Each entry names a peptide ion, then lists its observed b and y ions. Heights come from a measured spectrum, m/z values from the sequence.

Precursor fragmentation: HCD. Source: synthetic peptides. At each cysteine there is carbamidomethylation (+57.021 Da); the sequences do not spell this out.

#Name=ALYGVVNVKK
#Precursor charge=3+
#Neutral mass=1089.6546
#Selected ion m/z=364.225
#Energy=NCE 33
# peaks
- 147.113  310 y1
- 185.128  270 b2
- 275.208  769 y2
- 294.197  110 y5²⁺
- 343.732  50 y6²⁺
- 372.242  90 y7²⁺
- 374.276  280 y3
- 405.213  30 b4
- 453.774  40 y8²⁺
- 488.319  619 y4
- 587.388  999 y5
- 686.456  250 y6
- 743.477  989 y7

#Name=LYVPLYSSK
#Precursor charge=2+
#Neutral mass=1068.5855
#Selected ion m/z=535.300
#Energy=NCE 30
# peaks
- 147.113  30 y1
- 277.155  719 b2
- 321.177  70 y3
- 347.692  130 y6²⁺
- 376.223  50 b3
- 397.226  40 y7²⁺
- 473.276  10 b4
- 484.240  120 y4
- 597.324  60 y5
- 694.377  999 y6
- 793.445  420 y7
- 956.509  110 y8

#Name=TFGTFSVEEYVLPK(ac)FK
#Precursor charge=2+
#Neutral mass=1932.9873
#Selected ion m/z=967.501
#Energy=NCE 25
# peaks
- 249.123  90 b2
- 294.181  60 y2
- 306.145  50 b3
- 407.193  70 b4
- 554.261  30 b5
- 561.340  999 y4
- 641.293  20 b6
- 674.424  270 y5
- 773.492  140 y6
- 936.555  220 y7
- 998.447  20 b9
- 1065.598  200 y8
- 1194.641  519 y9
- 1260.578  50 b11
- 1293.709  160 y10
- 1373.662  70 b12
- 1380.741  290 y11
- 1527.809  150 y12
- 1685.879  60 y14

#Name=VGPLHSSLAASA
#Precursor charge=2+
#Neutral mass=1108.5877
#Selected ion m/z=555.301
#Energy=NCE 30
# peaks
- 157.097  30 b2
- 177.087  999 y2
- 248.124  110 y3
- 254.150  20 b3
- 319.161  30 y4
- 396.224  50 b8²⁺
- 431.743  160 b9²⁺
- 432.245  100 y5
- 467.261  100 b10²⁺
- 504.293  80 b5
- 510.777  80 b11²⁺
- 591.325  40 b6
- 678.357  70 b7
- 791.441  190 b8
- 862.478  490 b9
- 933.515  549 b10
- 1010.527  20 y11
- 1020.547  20 b11

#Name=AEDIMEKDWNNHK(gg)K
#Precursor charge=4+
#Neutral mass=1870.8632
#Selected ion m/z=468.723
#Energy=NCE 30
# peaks
- 147.113  110 y1
- 201.087  250 b2
- 263.658  40 y3²⁺
- 316.114  70 b3
- 320.680  50 y4²⁺
- 389.251  130 y2
- 429.198  30 b4
- 470.741  160 y6²⁺
- 481.898  180 y10³⁺
- 519.593  130 y11³⁺
- 526.310  100 y3
- 528.255  160 y7²⁺
- 557.935  220 y12³⁺
- 575.927  150 b13³⁺
- 592.302  270 y8²⁺
- 600.949  70 y13³⁺
- 640.353  70 y4
- 656.823  480 y9²⁺
- 722.344  999 y10²⁺
- 754.395  70 y5
- 778.886  150 y11²⁺
- 836.399  70 y12²⁺
- 940.475  70 y6

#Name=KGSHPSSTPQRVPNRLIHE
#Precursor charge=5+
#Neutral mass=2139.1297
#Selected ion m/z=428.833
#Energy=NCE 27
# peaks
- 148.060  733 y1
- 205.611  178 b4²⁺
- 285.119  178 y2
- 297.653  22 b6²⁺
- 391.693  44 b8²⁺
- 398.203  44 y3
- 410.215  999 b4
- 439.746  111 y7²⁺
- 453.593  200 y11³⁺
- 487.276  89 y12³⁺
- 489.280  44 y8²⁺
- 516.286  311 y13³⁺
- 545.297  688 y14³⁺
- 577.648  621 y15³⁺
- 619.346  67 b17³⁺
- 679.886  222 y11²⁺
- 730.410  67 y12²⁺
- 773.926  89 y13²⁺
- 817.442  133 y14²⁺

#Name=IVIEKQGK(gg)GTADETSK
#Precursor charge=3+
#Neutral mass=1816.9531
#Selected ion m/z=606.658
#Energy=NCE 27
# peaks
- 213.160  180 b2
- 234.145  10 y2
- 326.244  10 b3
- 335.193  10 y3
- 464.235  20 y4
- 579.262  10 y5
- 650.299  20 y6
- 682.344  100 y12²⁺
- 746.866  190 y13²⁺
- 751.347  20 y7
- 803.408  999 y14²⁺
- 808.368  70 y8
- 852.942  170 y15²⁺
- 1107.528  20 y10
- 1235.586  10 y11

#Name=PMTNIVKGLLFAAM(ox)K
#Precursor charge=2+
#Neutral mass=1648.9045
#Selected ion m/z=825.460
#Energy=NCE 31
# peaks
- 147.113  341 y1
- 229.101  390 b2
- 294.148  585 y2
- 330.148  390 b3
- 365.185  463 y3
- 436.222  317 y4
- 444.191  901 b4
- 557.275  999 b5
- 583.291  268 y5
- 643.370  110 b12²⁺
- 656.344  609 b6
- 660.889  134 y12²⁺
- 678.889  122 b13²⁺
- 696.375  244 y6
- 711.413  597 y13²⁺
- 776.933  195 y14²⁺
- 809.459  110 y7
- 841.460  134 b8
- 866.480  779 y8
- 954.544  171 b9
- 994.575  670 y9
- 1067.628  268 b10
- 1093.644  767 y10
- 1206.728  122 y11
- 1214.697  207 b11
- 1285.734  158 b12
- 1320.771  158 y12
- 1356.771  219 b13
- 1421.818  158 y13